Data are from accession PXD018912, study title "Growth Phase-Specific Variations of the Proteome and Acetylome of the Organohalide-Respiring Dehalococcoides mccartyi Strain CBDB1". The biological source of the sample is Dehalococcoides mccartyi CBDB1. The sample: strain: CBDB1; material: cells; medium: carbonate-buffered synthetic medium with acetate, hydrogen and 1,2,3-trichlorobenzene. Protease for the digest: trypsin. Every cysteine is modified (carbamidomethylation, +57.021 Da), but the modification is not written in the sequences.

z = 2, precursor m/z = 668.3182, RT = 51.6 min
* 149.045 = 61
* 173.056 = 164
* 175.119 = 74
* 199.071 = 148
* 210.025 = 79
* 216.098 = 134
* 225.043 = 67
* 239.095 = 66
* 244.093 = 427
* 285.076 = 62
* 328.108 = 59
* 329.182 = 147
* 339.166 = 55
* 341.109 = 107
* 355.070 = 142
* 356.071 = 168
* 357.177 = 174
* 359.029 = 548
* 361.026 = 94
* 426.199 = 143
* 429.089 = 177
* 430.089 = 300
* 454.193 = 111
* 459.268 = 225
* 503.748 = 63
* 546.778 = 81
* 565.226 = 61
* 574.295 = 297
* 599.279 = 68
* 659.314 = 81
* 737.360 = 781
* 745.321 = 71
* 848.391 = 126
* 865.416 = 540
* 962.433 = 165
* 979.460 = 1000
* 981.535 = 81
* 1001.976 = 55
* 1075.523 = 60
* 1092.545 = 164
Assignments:
| m/z | ion |
|---|---|
| 175.119 | y1 +R |
| 459.268 | y4 +GNL |
| 574.295 | y5 +D |
| 737.360 | y6 +Y |
| 865.416 | y7 +Q |
| 979.460 | y8 +N |
| 1092.545 | y9 +L |
| 546.778 | y9(2+) |
| 173.056 | b2 +N[Deamidated]G |
| 244.093 | b3 +A |
| 357.177 | b4 +L |
| 599.279 | b6 +NQ |
| 848.391 | y7-NH3 |
| 962.433 | y8-NH3 |
| 1075.523 | y9-NH3 |
| 339.166 | b4-H2O |
| 454.193 | b5-NH3 |
| 745.321 | b7-NH3 |
| 216.098 | a3 |
| 329.182 | a4 |
| 659.314 | precursor-H2O(2+) |
Best match: N[Deamidated]GALNQYDGNLR
Confidence: 0.98
Monoisotopic mass: 1334.6215 Da
Mass error: +0.3 ppm
Bonds covered: 8 of 11
Protein match: Hydrogenase, group 3, VhuA subunit (cbdbA597, A0A916KM26)
Taxon: Dehalococcoides mccartyi
Precursor neutral mass: 1334.622 Da